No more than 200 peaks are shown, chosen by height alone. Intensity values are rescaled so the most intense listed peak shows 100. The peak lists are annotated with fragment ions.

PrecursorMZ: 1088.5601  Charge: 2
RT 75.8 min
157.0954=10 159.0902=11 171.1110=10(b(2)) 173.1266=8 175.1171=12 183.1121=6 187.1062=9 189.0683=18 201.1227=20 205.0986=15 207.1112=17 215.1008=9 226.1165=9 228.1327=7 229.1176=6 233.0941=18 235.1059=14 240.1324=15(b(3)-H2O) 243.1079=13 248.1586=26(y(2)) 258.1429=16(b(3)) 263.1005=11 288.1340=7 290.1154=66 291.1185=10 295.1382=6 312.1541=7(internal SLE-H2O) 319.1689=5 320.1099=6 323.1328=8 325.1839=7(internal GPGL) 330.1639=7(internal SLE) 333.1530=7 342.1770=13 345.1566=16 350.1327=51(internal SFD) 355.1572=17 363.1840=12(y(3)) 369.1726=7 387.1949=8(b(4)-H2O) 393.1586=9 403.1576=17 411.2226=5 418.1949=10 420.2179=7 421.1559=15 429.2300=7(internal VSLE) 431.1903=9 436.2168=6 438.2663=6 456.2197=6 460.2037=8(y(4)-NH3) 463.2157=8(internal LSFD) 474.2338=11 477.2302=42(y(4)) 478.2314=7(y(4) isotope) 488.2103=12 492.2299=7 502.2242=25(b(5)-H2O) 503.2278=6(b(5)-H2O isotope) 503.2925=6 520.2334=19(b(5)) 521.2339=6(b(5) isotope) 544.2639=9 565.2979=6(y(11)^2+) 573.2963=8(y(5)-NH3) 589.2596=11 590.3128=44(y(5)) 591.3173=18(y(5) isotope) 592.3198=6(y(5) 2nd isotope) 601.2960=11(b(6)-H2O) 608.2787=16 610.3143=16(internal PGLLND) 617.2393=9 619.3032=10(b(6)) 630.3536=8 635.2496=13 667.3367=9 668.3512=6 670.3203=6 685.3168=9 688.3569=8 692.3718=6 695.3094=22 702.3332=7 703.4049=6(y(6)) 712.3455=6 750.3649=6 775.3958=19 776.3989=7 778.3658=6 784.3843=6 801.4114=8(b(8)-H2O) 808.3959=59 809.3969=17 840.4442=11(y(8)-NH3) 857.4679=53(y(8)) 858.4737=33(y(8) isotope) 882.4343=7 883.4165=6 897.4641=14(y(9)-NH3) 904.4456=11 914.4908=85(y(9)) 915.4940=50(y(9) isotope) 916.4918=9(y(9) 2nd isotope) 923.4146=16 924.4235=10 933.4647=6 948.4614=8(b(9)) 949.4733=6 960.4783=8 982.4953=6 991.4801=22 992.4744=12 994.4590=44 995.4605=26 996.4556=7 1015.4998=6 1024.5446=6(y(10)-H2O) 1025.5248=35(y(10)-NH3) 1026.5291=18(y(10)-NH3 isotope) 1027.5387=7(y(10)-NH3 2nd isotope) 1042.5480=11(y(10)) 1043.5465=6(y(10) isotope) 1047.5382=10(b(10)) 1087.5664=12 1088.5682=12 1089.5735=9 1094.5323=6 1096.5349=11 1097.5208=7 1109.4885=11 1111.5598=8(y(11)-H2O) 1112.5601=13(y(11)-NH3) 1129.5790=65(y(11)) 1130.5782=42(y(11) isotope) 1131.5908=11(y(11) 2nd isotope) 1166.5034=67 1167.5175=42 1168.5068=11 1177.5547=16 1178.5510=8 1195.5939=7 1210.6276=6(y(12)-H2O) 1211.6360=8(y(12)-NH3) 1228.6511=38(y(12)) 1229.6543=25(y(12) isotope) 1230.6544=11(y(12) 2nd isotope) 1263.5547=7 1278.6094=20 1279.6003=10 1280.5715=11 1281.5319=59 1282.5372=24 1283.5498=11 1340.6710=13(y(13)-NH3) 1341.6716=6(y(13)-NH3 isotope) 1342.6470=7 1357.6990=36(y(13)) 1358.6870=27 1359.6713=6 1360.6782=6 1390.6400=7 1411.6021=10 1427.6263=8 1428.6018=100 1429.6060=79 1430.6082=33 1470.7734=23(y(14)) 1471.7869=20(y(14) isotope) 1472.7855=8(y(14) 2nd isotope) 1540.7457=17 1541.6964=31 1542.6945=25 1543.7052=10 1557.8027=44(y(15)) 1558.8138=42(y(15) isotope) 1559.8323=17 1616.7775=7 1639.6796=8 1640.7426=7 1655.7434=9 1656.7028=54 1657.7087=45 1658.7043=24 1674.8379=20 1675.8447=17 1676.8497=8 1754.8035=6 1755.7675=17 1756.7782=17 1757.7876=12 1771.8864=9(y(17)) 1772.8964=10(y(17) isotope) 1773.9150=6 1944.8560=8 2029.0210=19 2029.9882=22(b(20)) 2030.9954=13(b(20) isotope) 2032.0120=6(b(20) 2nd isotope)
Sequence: GLSFDVSLEVSQGPGLLNDTK
Estimated confidence: 0.99
PTMs: none | Calculated monoisotopic mass: 2175.1059 Da | Error: -0.1 ppm | Intensity explained: 39% | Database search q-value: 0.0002

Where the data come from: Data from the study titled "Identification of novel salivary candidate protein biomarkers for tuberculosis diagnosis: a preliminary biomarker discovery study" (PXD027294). Sample species: Homo sapiens. Experimental condition: material: saliva. Digested with trypsin. These are HCD spectra acquired on Q Exactive.